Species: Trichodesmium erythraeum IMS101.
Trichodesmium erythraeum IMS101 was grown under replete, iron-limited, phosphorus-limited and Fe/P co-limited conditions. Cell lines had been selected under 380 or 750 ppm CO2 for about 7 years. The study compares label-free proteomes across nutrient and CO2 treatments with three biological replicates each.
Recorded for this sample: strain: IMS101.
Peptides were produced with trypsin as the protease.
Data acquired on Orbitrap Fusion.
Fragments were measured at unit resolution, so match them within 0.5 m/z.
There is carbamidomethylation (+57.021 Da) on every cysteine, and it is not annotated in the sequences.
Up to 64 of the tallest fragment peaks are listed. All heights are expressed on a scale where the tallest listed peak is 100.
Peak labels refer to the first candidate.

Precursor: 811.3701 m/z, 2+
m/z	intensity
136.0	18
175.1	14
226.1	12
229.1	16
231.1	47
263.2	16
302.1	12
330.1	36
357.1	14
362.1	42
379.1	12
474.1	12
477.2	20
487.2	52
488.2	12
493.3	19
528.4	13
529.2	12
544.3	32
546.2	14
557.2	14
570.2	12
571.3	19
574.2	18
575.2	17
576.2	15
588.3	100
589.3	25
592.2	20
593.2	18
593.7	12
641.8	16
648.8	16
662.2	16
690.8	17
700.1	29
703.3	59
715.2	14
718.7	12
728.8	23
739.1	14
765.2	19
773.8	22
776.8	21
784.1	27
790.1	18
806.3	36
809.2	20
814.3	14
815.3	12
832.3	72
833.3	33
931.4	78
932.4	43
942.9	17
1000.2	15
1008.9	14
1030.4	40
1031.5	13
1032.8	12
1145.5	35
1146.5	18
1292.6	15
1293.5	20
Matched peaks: y5 = 588.3, y8 = 931.4, y7 = 832.3, y6 = 703.3, y4 = 487.2, b2 = 231.1, y8 isotope = 932.4, y9 = 1030.4, b3 = 330.1, y10 = 1145.5, y7 isotope = 833.3, y5 isotope = 589.3, b5 = 592.2, b4 = 477.2, y5-NH3 = 571.3, y10 isotope = 1146.5, b5-H2O = 574.2, y11 = 1292.6, y7-H2O = 814.3, y1 = 175.1, y9 isotope = 1031.5, y4 isotope = 488.2, a3 = 302.1
Suggested sequence: DDVFDVVEDTPTNR
ID confidence: high
Mods: none | Calculated monoisotopic mass: 1620.7267 Da | Cleavages seen: 10 of 13 | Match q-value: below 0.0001 | Species: Trichodesmium erythraeum | Residues the ladder does not order: P11-N13